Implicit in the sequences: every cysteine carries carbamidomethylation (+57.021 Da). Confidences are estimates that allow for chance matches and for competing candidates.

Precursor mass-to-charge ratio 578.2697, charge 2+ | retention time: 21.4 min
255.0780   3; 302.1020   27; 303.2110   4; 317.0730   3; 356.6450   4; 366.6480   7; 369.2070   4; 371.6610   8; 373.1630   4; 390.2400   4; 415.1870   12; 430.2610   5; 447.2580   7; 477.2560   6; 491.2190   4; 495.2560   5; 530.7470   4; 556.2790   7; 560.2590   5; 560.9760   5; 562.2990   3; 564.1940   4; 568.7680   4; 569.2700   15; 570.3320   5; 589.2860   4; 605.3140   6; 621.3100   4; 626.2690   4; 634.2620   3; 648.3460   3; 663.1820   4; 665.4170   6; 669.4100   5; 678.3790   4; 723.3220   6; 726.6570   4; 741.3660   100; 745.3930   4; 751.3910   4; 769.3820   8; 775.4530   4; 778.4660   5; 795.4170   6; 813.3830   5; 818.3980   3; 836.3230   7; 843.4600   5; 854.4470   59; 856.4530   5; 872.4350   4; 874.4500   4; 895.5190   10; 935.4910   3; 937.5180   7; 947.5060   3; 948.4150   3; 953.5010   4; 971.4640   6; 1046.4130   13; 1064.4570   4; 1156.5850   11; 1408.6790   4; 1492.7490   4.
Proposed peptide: DGELYMGSVGK
How sure: 90%
Calculated monoisotopic mass: 1154.5278 Da
Precursor mass error: -2.5 ppm
Intensity explained: 45%
Bond coverage: 5 of 10
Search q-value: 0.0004
Order taken from the database: D1-E3, Y5-M6, V9-K11
Peak identities:
741.3660  y7
854.4470  y8
302.1020  b3
569.2700  precursor-H2O 2+
415.1870  b4
447.2580  y5
303.2110  y3
390.2400  y4

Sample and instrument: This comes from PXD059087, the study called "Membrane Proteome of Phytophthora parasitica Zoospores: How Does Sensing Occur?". Sample origin: Phytophthora nicotianae. Sample conditions: material: zoospore flagella membrane fraction; time: zoospore stage; medium: V8 liquid medium, then 2% water agar for 7 days, zoospores released in water; extract: membrane-enriched (Mem-PER), SDS-PAGE gel band in-gel tryptic digest. Proteins were cut into peptides with trypsin. MS instrument: timsTOF Pro.